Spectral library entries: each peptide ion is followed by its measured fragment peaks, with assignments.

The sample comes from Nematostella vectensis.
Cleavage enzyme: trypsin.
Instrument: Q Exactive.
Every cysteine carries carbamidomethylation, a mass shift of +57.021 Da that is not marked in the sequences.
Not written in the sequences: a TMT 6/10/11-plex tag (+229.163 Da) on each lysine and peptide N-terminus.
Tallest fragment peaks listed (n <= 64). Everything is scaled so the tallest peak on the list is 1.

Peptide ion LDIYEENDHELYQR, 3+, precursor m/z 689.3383
- 101.0708 , 0.05 (Q immonium)
- 102.0549 , 0.33 (E immonium)
- 110.0710 , 1.00 (H immonium)
- 112.0866 , 0.05 (R-NH3 immonium)
- 116.0702 , 0.05
- 136.0750 , 0.68 (Y immonium)
- 158.0916 , 0.06 (y1-NH3)
- 175.1181 , 0.36 (y1)
- 176.1588 , 0.04
- 201.1223 , 0.04
- 225.0972 , 0.05 (DH-CO internal)
- 230.1690 , 0.27 (tag ion)
- 239.1125 , 0.03 (HE-CO internal)
- 241.0808 , 0.04 (EE-H2O internal)
- 248.1796 , 0.07
- 253.0916 , 0.06 (DH internal)
- 259.0911 , 0.05 (EE internal)
- 267.1074 , 0.08 (HE internal)
- 268.1387 , 0.03
- 286.1494 , 0.08 (y2-NH3)
- 292.1276 , 0.04 (YQ internal)
- 300.1533 , 0.03
- 303.1760 , 0.09 (y2)
- 315.2577 , 0.05 (a1)
- 343.2523 , 0.10 (b1)
- 376.2739 , 0.05
- 449.2128 , 0.03 (y3-NH3)
- 458.2788 , 0.59 (b2)
- 466.2386 , 0.20 (y3)
- 496.1765 , 0.03 (ENDH internal)
- 543.3674 , 0.07 (a3)
- 571.3624 , 0.51 (b3)
- 579.3218 , 0.40 (y4)
- 598.3133 , 0.03
- 619.3582 , 0.04
- 683.3340 , 0.04 (p-H2O³⁺)
- 706.4310 , 0.05 (a4)
- 708.3634 , 0.48 (y5)
- 718.3486 , 0.03
- 734.4247 , 0.30 (b4)
- 835.4723 , 0.05 (a5)
- 845.4221 , 0.45 (y6)
- 863.4660 , 0.26 (b5)
- 925.4113 , 0.03
- 960.4493 , 0.11 (y7)
- 964.5162 , 0.03 (a6)
- 992.5102 , 0.13 (b6)
- 1057.4691 , 0.04 (y8-NH3)
- 1074.4919 , 0.12 (y8)
- 1106.5518 , 0.05 (b7)
- 1185.5254 , 0.06 (y9-H2O)
- 1203.5387 , 0.09 (y9)
- 1220.7148 , 0.03
- 1221.5779 , 0.21 (b8)
- 1313.6190 , 0.08
- 1330.6423 , 0.06 (a9)
- 1332.5776 , 0.05 (y10)
- 1358.6351 , 0.07 (b9)
- 1377.8407 , 0.20
- 1470.6562 , 0.04 (b10-NH3)
- 1487.6765 , 0.12 (b10)
- 1495.6423 , 0.04 (y11)
- 1600.7582 , 0.04 (b11)
- 2048.9766 , 0.10
Reliability: confident, 99%

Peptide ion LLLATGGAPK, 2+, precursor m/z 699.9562
- 100.1031 , 0.02
- 101.0708 , 0.04
- 102.0547 , 0.03
- 110.0711 , 0.16
- 115.0862 , 0.02
- 120.0806 , 0.30
- 133.0426 , 0.03
- 136.0751 , 0.07
- 158.1353 , 0.03
- 175.1181 , 0.09
- 176.1587 , 0.12
- 188.1586 , 0.06
- 221.1276 , 0.03
- 229.1661 , 0.03
- 230.1690 , 1.00 (tag ion)
- 248.1796 , 0.08
- 313.2432 , 0.03
- 315.2017 , 0.03
- 315.2575 , 0.29 (a1)
- 316.1980 , 0.06
- 343.2524 , 0.62 (b1)
- 344.2121 , 0.03
- 376.2737 , 0.14 (y1)
- 428.3418 , 0.08 (a2)
- 433.7521 , 0.02
- 435.2337 , 0.04
- 456.3361 , 0.61 (b2)
- 457.2960 , 0.02
- 459.3114 , 0.02
- 473.3263 , 0.87 (y2)
- 532.2892 , 0.02
- 541.4262 , 0.04 (a3)
- 544.3636 , 0.07 (y3)
- 551.8816 , 0.03
- 569.4194 , 0.43 (b3)
- 601.3851 , 0.08 (y4)
- 640.4558 , 0.28 (b4)
- 647.3167 , 0.25
- 658.4055 , 0.26 (y5)
- 668.4022 , 0.05
- 677.9424 , 0.03
- 684.4337 , 0.02
- 697.4774 , 0.03
- 713.5069 , 0.03 (a5)
- 735.3573 , 0.02
- 741.5040 , 0.12 (b5)
- 755.4792 , 0.02
- 759.4524 , 0.28 (y6)
- 766.3909 , 0.03
- 786.4521 , 0.02
- 794.3839 , 0.10
- 797.5058 , 0.03
- 830.4894 , 0.33 (y7)
- 855.5463 , 0.17 (b7)
- 898.5878 , 0.06 (a8)
- 926.5823 , 0.23 (b8)
- 943.5714 , 0.21 (y8)
- 1056.6576 , 0.17 (y9)
- 1169.7344 , 0.04
- 1223.7517 , 0.03
- 1240.7739 , 0.14
- 1241.7758 , 0.39
- 1354.6737 , 0.05
- 1380.8905 , 0.10
Reliability: confident, 99%

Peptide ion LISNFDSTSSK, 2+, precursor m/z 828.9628
- 100.1030 , 0.03
- 110.0712 , 0.05
- 120.0807 , 0.03 (F immonium)
- 136.0751 , 0.04
- 140.0465 , 0.08
- 158.1344 , 0.05
- 168.0649 , 0.03
- 175.1182 , 0.04
- 176.1589 , 0.16
- 188.1587 , 0.09
- 229.1660 , 0.03
- 229.1852 , 0.02
- 230.1693 , 1.00 (tag ion)
- 248.1797 , 0.07
- 307.1044 , 0.02
- 315.2579 , 0.25 (a1)
- 343.2527 , 0.62 (b1)
- 376.2742 , 0.22 (y1)
- 428.3414 , 0.09 (a2)
- 456.3365 , 0.28 (b2)
- 463.3063 , 0.13 (y2)
- 543.3678 , 0.13 (b3)
- 550.3378 , 0.14 (y3)
- 560.3950 , 0.02
- 629.4176 , 0.02 (a4)
- 639.4022 , 0.02 (b4-H2O)
- 647.8555 , 0.02
- 651.3846 , 0.09 (y4)
- 657.4098 , 0.13 (b4)
- 691.3890 , 0.02
- 720.4059 , 0.02 (y5-H2O)
- 738.4157 , 0.36 (y5)
- 772.8704 , 0.06
- 776.4830 , 0.05 (a5)
- 804.4777 , 0.06 (b5)
- 806.9490 , 0.03
- 853.4421 , 0.13 (y6)
- 902.4795 , 0.02 (b6-NH3)
- 919.5041 , 0.27 (b6)
- 1000.5088 , 0.11 (y7)
- 1006.5356 , 0.06 (b7)
- 1044.4607 , 0.02
- 1079.5881 , 0.02 (a8)
- 1097.5267 , 0.02 (y8-NH3)
- 1107.5841 , 0.04 (b8)
- 1114.5532 , 0.09 (y8)
- 1157.5466 , 0.02
- 1176.6084 , 0.02 (b9-H2O)
- 1183.5737 , 0.03 (y9-H2O)
- 1194.6204 , 0.03 (b9)
- 1201.5845 , 0.31 (y9)
- 1263.6359 , 0.03 (b10-H2O)
- 1281.6414 , 0.02 (b10)
- 1296.6484 , 0.02 (y10-H2O)
- 1299.6591 , 0.04
- 1314.6697 , 0.18 (y10)
- 1427.7510 , 0.09
- 1463.7589 , 0.02
- 1469.7616 , 0.02
- 1480.7681 , 0.02
- 1481.7729 , 0.10
- 1498.7897 , 0.18
- 1499.7883 , 0.59
- 1638.9041 , 0.13
Reliability: confident, 99%

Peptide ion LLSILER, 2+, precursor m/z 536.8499
- 102.0548 , 0.07 (E immonium)
- 110.0711 , 0.17
- 112.0866 , 0.11 (R-NH3 immonium)
- 115.0862 , 0.04
- 116.0703 , 0.10
- 120.0804 , 0.08
- 132.0689 , 0.02
- 136.0750 , 0.03
- 154.0605 , 0.03
- 157.1076 , 0.02 (y1-H2O)
- 158.0916 , 0.14 (y1-NH3)
- 158.1354 , 0.02
- 167.0917 , 0.03
- 175.1181 , 1.00 (y1)
- 175.1261 , 0.02
- 176.1586 , 0.05
- 178.0602 , 0.03
- 188.1587 , 0.05
- 195.0870 , 0.06
- 201.1225 , 0.02 (LS internal)
- 226.1174 , 0.03
- 227.1741 , 0.02 (IL internal)
- 230.1690 , 0.50 (tag ion)
- 243.1325 , 0.06 (LE internal)
- 248.1796 , 0.07
- 252.0963 , 0.03
- 252.1077 , 0.02
- 269.1233 , 0.12
- 287.1332 , 0.09 (y2-NH3)
- 296.1957 , 0.03 (LSI-H2O internal)
- 304.1599 , 0.05 (y2)
- 314.2052 , 0.03 (LSI internal)
- 315.2575 , 0.15 (a1)
- 327.0690 , 0.07
- 343.2526 , 0.30 (b1)
- 367.2299 , 0.02
- 376.2735 , 0.06
- 382.2074 , 0.04
- 386.2386 , 0.02
- 400.2172 , 0.07 (y3-NH3)
- 417.2430 , 0.03 (y3)
- 428.3422 , 0.02 (a2)
- 456.3358 , 0.17 (b2)
- 471.3301 , 0.02
- 515.3724 , 0.02 (a3)
- 521.8429 , 0.03
- 525.3584 , 0.07 (b3-H2O)
- 527.8417 , 0.09 (p-H2O²⁺)
- 530.3258 , 0.03 (y4)
- 543.3674 , 0.44 (b3)
- 610.4439 , 0.02
- 617.3586 , 0.12 (y5)
- 628.4567 , 0.08 (a4)
- 638.4415 , 0.15 (b4-H2O)
- 656.4517 , 0.45 (b4)
- 730.4418 , 0.28 (y6)
- 769.5340 , 0.24 (b5)
- 843.5265 , 0.11
- 870.5776 , 0.03
- 897.5444 , 0.07
- 898.5855 , 0.11
- 900.5500 , 0.02
- 914.5607 , 0.16
- 915.5596 , 0.79
Reliability: fairly confident, 90%